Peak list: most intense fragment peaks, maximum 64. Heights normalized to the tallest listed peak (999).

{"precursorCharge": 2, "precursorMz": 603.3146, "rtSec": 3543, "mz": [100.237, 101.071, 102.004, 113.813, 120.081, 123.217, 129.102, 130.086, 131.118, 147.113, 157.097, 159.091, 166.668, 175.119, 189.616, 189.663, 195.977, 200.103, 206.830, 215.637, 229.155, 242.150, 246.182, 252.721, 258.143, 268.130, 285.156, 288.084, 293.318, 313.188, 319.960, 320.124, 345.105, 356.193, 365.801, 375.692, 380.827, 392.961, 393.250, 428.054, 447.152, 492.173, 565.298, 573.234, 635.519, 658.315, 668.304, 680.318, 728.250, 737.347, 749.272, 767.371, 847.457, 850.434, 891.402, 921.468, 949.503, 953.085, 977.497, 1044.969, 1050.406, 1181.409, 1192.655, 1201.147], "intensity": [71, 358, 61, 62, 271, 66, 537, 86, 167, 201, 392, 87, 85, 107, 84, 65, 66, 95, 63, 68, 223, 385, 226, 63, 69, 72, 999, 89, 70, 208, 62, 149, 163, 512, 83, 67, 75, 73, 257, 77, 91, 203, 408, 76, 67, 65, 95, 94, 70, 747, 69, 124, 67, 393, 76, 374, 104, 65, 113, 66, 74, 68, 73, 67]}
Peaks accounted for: [(147.113, "y(1)"), (246.182, "y(2)"), (393.250, "y(3)"), (565.298, "y(5)"), (737.347, "y(7)"), (850.434, "y(8)"), (921.468, "y(9)"), (157.097, "b(1)"), (285.156, "b(2)"), (356.193, "b(3)"), (130.086, "y(1)-NH3"), (229.155, "y(2)-NH3"), (268.130, "b(2)-NH3"), (129.102, "a(1)"), (200.103, "internal QA"), (242.150, "internal ALG"), (288.084, "internal DGD"), (313.188, "internal QAL"), (320.124, "internal GDF"), (345.105, "internal GDGD"), (101.071, "imm(Q)"), (120.081, "imm(F)")]
Top hit: [+43.0058]-LQALGDGDFVK
Posterior probability: 99%
Modified residues: carbamylation on the N-terminus
Molecular formula: C53H84N14O18
Calculated mass: 1204.6088 Da
Precursor error: +4.8 ppm
Matched intensity: 68%
Taxon: Homo sapiens
Precursor neutral mass: 1204.615 Da

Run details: The specimen is from Homo sapiens. Sample details: clinical group: histologically normal; time: adult; material: kidney; extract: basic reversed-phase peptide fractionation; method: basic reversed-phase fractionation, LTQ Orbitrap Velos; fraction: 08. Tandem mass spectra were obtained by HCD.